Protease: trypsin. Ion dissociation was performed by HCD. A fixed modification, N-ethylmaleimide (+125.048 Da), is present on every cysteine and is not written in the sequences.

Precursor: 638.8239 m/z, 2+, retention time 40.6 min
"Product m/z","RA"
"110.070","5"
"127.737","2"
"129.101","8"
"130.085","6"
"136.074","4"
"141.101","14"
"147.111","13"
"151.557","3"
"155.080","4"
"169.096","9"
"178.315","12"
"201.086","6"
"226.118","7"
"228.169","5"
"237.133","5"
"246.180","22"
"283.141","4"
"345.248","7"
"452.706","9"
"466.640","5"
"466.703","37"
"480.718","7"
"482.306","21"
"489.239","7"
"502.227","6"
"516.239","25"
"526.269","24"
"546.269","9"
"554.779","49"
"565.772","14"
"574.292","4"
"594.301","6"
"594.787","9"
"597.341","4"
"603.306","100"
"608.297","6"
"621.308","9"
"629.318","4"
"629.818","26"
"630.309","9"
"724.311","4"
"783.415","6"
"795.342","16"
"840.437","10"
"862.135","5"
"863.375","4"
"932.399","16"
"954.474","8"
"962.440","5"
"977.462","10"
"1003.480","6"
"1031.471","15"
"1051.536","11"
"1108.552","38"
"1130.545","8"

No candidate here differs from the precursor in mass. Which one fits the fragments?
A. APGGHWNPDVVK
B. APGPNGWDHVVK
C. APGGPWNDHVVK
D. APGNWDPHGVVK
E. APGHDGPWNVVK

The answer is B.

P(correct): 0.99
Fragment matches: 603.306 y11++ | 554.779 y10++ | 1108.552 y10 | 466.703 b9++ | 629.818 p-H2O++ | 516.239 b10++ | 526.269 y9++ | 246.180 y2 | 482.306 y4 | 795.342 b8 | 932.399 b9 | 1031.471 b10 | 141.101 a2 | 565.772 b11++ | 147.111 y1 | 1051.536 y9 | 840.437 y7 | 594.787 y11-NH3++ | 630.309 p-NH3++ | 546.269 y10-NH3++ | 169.096 b2 | 1130.545 b11 | 954.474 y8 | 129.101 y1-H2O | 226.118 b3 | 345.248 y3 | 594.301 y11-H2O++ | 783.415 y6 | 130.085 y1-NH3 | 110.070 H immonium | 237.133 int. HV | 228.169 y2-H2O | 155.080 int. PG | 597.341 y5